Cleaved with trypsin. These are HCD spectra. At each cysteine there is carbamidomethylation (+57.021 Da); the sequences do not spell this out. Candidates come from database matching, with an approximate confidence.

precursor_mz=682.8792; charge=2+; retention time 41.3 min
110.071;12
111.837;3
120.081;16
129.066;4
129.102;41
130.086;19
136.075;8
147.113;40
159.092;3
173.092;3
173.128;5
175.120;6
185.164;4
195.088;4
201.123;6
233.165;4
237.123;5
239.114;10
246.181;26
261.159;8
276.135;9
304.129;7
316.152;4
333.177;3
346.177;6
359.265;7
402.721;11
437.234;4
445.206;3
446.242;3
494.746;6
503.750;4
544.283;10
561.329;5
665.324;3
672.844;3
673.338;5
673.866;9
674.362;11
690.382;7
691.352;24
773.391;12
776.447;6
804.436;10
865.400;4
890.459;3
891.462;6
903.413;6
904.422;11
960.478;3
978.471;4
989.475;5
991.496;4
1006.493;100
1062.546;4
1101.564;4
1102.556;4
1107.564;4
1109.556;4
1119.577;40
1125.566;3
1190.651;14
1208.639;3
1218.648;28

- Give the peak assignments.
  y1 = 147.113, y2 = 246.181, y3 = 359.265, y5 = 561.329, b6 = 544.283, b7 = 691.352, b7++ = 346.177, b8 = 804.436, b8++ = 402.721, b9 = 891.462, b9++ = 446.242, b10 = 1006.493, b10++ = 503.750, b11 = 1119.577, b12 = 1218.648, y1-H2O = 129.102, y1-NH3 = 130.086, y12-H2O = 1190.651, b7-H2O = 673.338, b9-H2O++ = 437.234, b10-NH3 = 989.475, b10-H2O++ = 494.746, b11-H2O = 1101.564, b11-NH3 = 1102.556, precursor-NH3++ = 674.362, int(IS-CO) = 173.128, int(IS) = 201.123, int(FI-CO) = 233.165, int(FI) = 261.159, int(ISD) = 316.152, imm(F) = 120.081

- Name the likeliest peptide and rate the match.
  RSGSGVFISDIVK (prob. 0.99)

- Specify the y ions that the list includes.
  y1, y2, y3 and y5.

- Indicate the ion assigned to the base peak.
  The ion at m/z 1006.493 is b10, corresponding to the first 10 residues (RSGSGVFISD), charge 1+.